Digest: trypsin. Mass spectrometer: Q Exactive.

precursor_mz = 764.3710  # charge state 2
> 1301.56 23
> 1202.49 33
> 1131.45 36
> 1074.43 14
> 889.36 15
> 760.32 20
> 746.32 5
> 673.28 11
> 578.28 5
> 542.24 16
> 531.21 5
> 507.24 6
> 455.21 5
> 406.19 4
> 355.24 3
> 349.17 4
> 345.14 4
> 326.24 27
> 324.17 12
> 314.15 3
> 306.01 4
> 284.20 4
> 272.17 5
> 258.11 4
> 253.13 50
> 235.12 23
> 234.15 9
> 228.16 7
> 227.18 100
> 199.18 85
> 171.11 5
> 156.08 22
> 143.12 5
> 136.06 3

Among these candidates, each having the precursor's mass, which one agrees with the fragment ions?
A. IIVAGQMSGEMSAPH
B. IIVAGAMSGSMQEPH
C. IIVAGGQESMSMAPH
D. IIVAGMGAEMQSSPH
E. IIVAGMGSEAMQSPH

IIVAGGQESMSMAPH, candidate C. Matched b and y ions per candidate: 10 for A, 8 for B, 14 for C, 8 for D and 8 for E.

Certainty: secure
Fragment annotation: [(143.12, "VA-CO internal"), (156.08, "y1"), (171.11, "VA internal"), (199.18, "a2"), (227.18, "b2"), (235.12, "y2-H2O"), (253.13, "y2"), (258.11, "QE internal"), (284.20, "IVA internal"), (314.15, "AGGQ internal"), (324.17, "y3"), (326.24, "b3"), (345.14, "QES internal"), (455.21, "y4"), (542.24, "y5"), (673.28, "y6"), (760.32, "y7"), (889.36, "y8"), (1074.43, "y10"), (1131.45, "y11"), (1202.49, "y12"), (1301.56, "y13")]